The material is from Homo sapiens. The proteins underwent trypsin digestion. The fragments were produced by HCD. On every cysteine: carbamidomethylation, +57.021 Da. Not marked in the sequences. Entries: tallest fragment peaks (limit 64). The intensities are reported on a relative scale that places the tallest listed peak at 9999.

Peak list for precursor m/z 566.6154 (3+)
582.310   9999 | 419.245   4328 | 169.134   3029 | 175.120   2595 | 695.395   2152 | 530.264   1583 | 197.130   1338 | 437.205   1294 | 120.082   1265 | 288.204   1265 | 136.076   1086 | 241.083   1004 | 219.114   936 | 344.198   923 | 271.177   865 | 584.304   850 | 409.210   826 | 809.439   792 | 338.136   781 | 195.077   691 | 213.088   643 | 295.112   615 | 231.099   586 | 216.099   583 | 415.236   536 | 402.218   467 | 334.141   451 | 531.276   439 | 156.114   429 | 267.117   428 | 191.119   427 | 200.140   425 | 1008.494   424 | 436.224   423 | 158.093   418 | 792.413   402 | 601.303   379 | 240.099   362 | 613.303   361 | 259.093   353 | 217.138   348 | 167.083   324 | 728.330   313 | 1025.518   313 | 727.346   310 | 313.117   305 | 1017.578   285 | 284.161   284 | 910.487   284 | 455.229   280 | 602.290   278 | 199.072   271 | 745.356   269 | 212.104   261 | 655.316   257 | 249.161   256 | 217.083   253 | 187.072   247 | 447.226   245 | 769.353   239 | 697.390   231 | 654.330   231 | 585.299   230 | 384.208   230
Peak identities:
- 175.120: y1 +R
- 288.204: y2 +L
- 419.245: y3 +M
- 582.310: y4 +Y
- 695.395: y5 +I
- 809.439: y6 +N
- 910.487: y7 +T
- 1025.518: y8 +D
- 601.303: b5
- 158.093: y1-NH3
- 271.177: y2-NH3
- 402.218: y3-NH3
- 792.413: y6-NH3
- 1008.494: y8-NH3
- 613.303: y10-H2O++
- 240.099: b2-H2O
- 241.083: b2-NH3
- 338.136: b3-NH3
- 436.224: b4-H2O
- 437.205: b4-NH3
- 654.330: b6-H2O
- 655.316: b6-NH3
- 769.353: b7-H2O
- 169.134: internal PV-CO
- 187.072: internal AD
- 191.119: internal FA-CO
- 197.130: internal PV
- 199.072: internal DT-H2O
- 216.099: internal TN
- 217.083: internal DT
- 219.114: internal FA
- 267.117: internal YM-CO
- 295.112: internal YM
- 334.141: internal FAD
- 344.198: internal PVF
- 415.236: internal PVFA
- 530.264: internal PVFAD
- 120.082: imm. F
- 136.076: imm. Y
Likeliest peptide: QEPVFADTNIYMLR selected as M+1, probability 0.85
Theoretical neutral mass: 1695.8290 Da | Explained intensity: 82% | From protein: Histone-lysine N-methyltransferase SMYD1 (SMYD1, Q8NB12) | Protein's organism: Homo sapiens | Observed mass: 1696.824 Da (M+1 peak) | Residues whose order the peaks leave open: Q1-F5